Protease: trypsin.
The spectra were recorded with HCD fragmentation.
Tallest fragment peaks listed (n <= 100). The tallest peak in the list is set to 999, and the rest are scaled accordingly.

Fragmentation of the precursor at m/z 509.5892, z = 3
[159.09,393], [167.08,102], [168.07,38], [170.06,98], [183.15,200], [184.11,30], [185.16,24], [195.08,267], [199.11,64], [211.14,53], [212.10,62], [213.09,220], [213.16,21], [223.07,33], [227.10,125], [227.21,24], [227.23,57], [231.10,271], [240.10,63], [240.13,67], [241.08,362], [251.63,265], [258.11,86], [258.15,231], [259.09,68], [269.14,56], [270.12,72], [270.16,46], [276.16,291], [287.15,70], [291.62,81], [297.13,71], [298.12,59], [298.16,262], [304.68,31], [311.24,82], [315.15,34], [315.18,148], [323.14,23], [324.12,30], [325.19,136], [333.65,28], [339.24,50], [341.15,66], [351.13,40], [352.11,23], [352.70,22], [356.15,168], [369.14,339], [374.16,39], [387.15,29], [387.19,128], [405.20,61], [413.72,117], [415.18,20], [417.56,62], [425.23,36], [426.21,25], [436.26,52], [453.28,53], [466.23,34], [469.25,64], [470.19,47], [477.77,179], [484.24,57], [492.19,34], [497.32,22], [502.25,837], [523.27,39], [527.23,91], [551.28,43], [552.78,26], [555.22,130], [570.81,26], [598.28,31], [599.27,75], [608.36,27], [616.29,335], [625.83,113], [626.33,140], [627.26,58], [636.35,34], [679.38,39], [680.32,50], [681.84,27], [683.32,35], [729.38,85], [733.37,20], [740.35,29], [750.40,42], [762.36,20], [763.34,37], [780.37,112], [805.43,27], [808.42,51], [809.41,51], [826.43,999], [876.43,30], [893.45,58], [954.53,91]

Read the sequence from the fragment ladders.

The precursor's neutral mass is 1525.746 Da, given m/z 509.5892 and charge 3+.

y-ion ladder, read starting at the C-terminus, from H2O plus a proton (19.018):
y2 276.16: +257.14 = tentatively E + K, or R + T, order unknown
y3 405.20: +129.04 = E
y4 502.25: +97.05 = P
y5 616.29: +114.04 = N
y6 729.38: +113.09 = L/I
y7 826.43: +97.05 = P
y8 954.53: +128.10 = K
Final y -> MH+: 572.22 = residues left unassigned

Series: b; read from: N-terminus; start: a proton (1.007):
b2 259.09: +258.08 = tentatively E + E
b3 387.15: +128.06 = Q

Across the two ladders, b 387.15 to the complement of y 954.53: 186.08 = W

Sequence with mass gaps: {258.08}QWKPLNPE{257.14}. Mass does not tell L from I, so L stands for either.

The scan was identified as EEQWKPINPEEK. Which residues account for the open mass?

258.08 = EE (calculated 258.085)
257.14 = EK (calculated 257.138)
Peptide mass: 1525.741 Da (calculated).

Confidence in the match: 99%
Interpreted peaks: 159.09 (W immonium), 183.15 (internal-PI-CO), 184.11 (internal-NP-CO), 199.11 (internal-PE-CO), 211.14 (internal-PI), 212.10 (internal-NP), 227.10 (internal-PE), 231.10 (a2), 240.10 (internal-EQ-H2O), 241.08 (b2-H2O), 251.63 (y4++), 258.11 (internal-EQ), 258.15 (y2-H2O), 259.09 (b2), 276.16 (y2), 287.15 (internal-QW-CO), 315.15 (internal-QW), 315.18 (internal-WK), 323.14 (internal-NPE-H2O), 325.19 (internal-PIN), 339.24 (internal-KPI), 341.15 (internal-NPE), 356.15 (internal-PEE), 369.14 (b3-H2O), 387.15 (b3), 387.19 (y3-H2O), 405.20 (y3), 413.72 (y7++), 453.28 (internal-KPIN), 469.25 (y8-NH3++), 470.19 (internal-NPEE), 477.77 (y8++), 484.24 (y4-H2O), 502.25 (y4), 551.28 (internal-PINPE), 552.78 (b9-H2O++), 555.22 (b4-H2O), 570.81 (y9++), 598.28 (y5-H2O), 599.27 (y5-NH3), 616.29 (y5), 625.83 (y10-H2O++), 626.33 (y10-NH3++), 683.32 (b5-H2O), 729.38 (y6), 780.37 (b6-H2O), 808.42 (y7-H2O), 809.41 (y7-NH3), 826.43 (y7), 893.45 (b7-H2O), 954.53 (y8)